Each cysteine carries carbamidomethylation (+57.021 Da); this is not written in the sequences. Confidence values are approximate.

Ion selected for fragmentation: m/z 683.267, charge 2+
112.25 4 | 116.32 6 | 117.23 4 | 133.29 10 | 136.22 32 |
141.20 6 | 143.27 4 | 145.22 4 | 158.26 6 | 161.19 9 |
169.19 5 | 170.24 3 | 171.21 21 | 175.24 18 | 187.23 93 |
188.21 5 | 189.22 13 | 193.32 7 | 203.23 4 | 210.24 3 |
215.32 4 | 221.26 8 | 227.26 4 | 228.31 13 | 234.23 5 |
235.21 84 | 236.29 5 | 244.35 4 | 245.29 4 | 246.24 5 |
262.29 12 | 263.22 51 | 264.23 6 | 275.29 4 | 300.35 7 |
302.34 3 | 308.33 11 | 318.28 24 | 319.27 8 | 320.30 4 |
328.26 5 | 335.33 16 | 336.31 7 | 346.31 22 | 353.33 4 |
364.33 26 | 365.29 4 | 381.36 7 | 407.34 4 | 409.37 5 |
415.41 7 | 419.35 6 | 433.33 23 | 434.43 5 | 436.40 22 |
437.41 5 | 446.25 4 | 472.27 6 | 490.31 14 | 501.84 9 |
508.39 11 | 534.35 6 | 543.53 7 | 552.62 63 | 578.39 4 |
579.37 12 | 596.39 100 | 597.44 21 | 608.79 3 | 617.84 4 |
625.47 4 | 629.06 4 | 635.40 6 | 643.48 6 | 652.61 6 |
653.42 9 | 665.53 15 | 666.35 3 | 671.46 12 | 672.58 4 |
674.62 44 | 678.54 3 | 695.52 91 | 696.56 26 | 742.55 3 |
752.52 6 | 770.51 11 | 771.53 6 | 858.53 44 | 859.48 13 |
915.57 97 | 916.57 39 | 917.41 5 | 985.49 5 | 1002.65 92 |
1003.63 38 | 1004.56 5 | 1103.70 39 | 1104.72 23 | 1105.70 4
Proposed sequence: DM(ox)TSGYVCTCR 0.99
Modified residues: oxidation on M2
Molecular formula: C52H84N16O21S3
Calculated monoisotopic mass: 1364.5159 Da
Intensity explained: 72%
Protein's organism: Mus musculus
Measured neutral mass: 1364.519 Da
Residues whose order the peaks leave open: D1-M2
Peaks accounted for:
136.22,Y immonium
158.26,y1-NH3
175.24,y1
235.21,a2
263.22,b2
318.28,y2-NH3
335.33,y2
346.31,b3-H2O
364.33,b3
365.29,b3 iso1
419.35,y3-NH3
433.33,b4-H2O
434.43,b4-H2O iso1
436.40,y3
437.41,y3 iso1
490.31,b5-H2O
501.84,y8 2+
508.39,b5
552.62,y9 2+
578.39,y4-H2O
579.37,y4-NH3
596.39,y4
597.44,y4 iso1
653.42,b6-H2O
671.46,b6
672.58,b6 iso1
674.62,precursor-H2O 2+
678.54,y5-NH3
695.52,y5
696.56,y5 iso1
752.52,b7-H2O
770.51,b7
771.53,b7 iso1
858.53,y6
859.48,y6 iso1
915.57,y7
916.57,y7 iso1
1002.65,y8
1003.63,y8 iso1
1103.70,y9
1104.72,y9 iso1

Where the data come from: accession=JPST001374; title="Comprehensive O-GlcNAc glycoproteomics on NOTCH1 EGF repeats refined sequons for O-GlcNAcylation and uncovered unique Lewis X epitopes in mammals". The sample comes from Mus musculus. Experimental condition: genotype: EOGT and FUT1 overexpression. Enzymatic digestion was performed using trypsin. Note that the data were acquired on Orbitrap Fusion with HCD fragmentation. Fragment m/z values are accurate only to about 0.5.